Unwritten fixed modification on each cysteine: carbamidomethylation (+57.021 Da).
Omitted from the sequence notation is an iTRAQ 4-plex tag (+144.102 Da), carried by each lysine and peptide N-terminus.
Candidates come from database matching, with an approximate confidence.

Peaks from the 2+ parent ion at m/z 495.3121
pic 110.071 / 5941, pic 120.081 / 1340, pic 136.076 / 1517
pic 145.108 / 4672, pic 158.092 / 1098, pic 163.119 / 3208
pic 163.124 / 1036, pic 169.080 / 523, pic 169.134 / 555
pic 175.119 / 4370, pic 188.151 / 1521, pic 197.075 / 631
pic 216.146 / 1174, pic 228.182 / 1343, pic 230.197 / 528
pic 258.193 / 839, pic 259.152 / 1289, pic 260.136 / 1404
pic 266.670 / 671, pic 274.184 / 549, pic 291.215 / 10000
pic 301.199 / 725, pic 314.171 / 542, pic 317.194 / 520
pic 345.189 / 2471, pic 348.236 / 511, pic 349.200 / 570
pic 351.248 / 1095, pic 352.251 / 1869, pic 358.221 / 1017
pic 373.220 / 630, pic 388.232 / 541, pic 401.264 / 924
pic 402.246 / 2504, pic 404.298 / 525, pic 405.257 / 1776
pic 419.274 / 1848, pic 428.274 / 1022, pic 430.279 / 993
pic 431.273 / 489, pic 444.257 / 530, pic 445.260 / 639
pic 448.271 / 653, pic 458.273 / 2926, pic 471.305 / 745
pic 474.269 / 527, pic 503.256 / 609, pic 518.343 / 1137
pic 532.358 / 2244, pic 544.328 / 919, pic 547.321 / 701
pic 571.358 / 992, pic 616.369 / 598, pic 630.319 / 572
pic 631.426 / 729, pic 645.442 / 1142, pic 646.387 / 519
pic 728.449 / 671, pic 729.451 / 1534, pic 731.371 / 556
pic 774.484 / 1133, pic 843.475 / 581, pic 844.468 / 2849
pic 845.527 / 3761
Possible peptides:
- ALEIGAK: moderate, 80%
- none of these: very weak, 20%
Precursor neutral mass: 988.610 Da
Fragment ions: 291.22 [y1], 419.27 [y3], 532.36 [y4], 774.48 [y6], 216.15 [b1], 458.27 [b3], 571.36 [b4], 401.26 [y3-H2O], 402.25 [y3-NH3], 188.15 [a1], 430.28 [a3], 145.11 [cleaved tag]

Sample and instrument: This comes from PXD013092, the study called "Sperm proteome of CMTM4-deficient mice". This one is from Mus musculus. Experimental condition: material: sperm; itraq mix: Cmtm4 knockout and wild type. Proteins were cut into peptides with trypsin. The experiment used Q Exactive as its mass spectrometer.